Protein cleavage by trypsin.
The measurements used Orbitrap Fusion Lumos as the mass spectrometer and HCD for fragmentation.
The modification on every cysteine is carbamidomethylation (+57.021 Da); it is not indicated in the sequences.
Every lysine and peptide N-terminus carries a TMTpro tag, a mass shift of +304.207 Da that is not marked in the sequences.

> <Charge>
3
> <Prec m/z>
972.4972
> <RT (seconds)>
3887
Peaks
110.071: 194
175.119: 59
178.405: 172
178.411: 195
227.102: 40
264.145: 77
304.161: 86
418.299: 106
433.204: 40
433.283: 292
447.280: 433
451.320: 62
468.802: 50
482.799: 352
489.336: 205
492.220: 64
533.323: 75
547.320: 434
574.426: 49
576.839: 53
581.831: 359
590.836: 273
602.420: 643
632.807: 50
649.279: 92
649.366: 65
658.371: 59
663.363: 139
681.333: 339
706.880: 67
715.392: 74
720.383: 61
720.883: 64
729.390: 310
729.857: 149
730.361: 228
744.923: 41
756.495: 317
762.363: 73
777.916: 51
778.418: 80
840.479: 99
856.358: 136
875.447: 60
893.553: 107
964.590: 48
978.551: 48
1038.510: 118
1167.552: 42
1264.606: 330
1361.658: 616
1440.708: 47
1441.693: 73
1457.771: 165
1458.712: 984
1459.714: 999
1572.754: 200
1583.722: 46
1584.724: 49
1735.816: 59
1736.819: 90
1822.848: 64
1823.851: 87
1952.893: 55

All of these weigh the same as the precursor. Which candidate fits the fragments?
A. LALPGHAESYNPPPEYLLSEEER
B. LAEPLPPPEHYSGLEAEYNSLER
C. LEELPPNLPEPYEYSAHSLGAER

A. How many b and y ions does each candidate match? 30 for A, 4 for B and 3 for C.

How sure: 99%
What each peak is:
mz,ion
110.071,imm. H
175.119,y1
227.102,internal-PE
304.161,y2
418.299,b1
433.204,y3
447.280,b6++
482.799,b7++
489.336,b2
492.220,internal-PGHAE
547.320,b8++
574.426,a3
581.831,b9-H2O++
590.836,b9++
602.420,b3
632.807,y10++
649.279,y5
663.363,b10-H2O++
681.333,y11++
720.383,b11-H2O++
720.883,b11-NH3++
729.390,b11++
729.857,y12++
730.361,y12++ 13C
756.495,b5
762.363,y6
777.916,b12++
778.418,b12++ 13C
875.447,y7
893.553,b6
964.590,b7
1038.510,y8
1167.552,y9
1264.606,y10
1361.658,y11
1440.708,y12-H2O
1441.693,y12-NH3
1457.771,b11
1458.712,y12
1459.714,y12 13C
1572.754,y13
1735.816,y14
1736.819,y14 13C
1822.848,y15
1823.851,y15 13C